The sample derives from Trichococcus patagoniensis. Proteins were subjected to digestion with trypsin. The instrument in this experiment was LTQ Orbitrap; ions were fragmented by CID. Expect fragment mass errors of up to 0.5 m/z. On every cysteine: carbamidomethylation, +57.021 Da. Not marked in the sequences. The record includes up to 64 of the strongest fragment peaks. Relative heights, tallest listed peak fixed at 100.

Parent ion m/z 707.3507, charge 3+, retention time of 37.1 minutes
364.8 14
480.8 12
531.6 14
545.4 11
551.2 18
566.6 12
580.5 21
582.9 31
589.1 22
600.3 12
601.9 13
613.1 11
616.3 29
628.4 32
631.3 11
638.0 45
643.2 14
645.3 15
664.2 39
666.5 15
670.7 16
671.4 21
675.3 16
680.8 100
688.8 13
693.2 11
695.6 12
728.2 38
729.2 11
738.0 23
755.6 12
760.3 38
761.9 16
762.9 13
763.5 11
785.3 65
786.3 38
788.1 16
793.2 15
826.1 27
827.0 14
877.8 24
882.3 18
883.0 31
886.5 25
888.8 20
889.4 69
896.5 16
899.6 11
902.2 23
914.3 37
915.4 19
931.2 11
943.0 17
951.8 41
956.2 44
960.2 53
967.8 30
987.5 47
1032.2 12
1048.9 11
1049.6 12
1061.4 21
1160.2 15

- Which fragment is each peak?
  y6+ 645.3
y7+ 760.3
y8+ 889.4
y9+ 960.2
y9++ 480.8
y11++ 582.9
y12++ 664.2
y14++ 788.1
y16++ 886.5
y17++ 967.8
y18++ 1032.2
b7+ 793.2
b8+ 956.2
b10+ 1160.2
b10++ 580.5
b11++ 616.3
b12++ 680.8
b16++ 902.2
b17++ 951.8
b18++ 987.5

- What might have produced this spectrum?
  GKYPVTFYGFAEDNDVVAK [99%]

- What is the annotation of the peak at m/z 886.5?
  For m/z 886.5, the assignment is y16++: the last 16 residues (PVTFYGFAEDNDVVAK), charge 2+.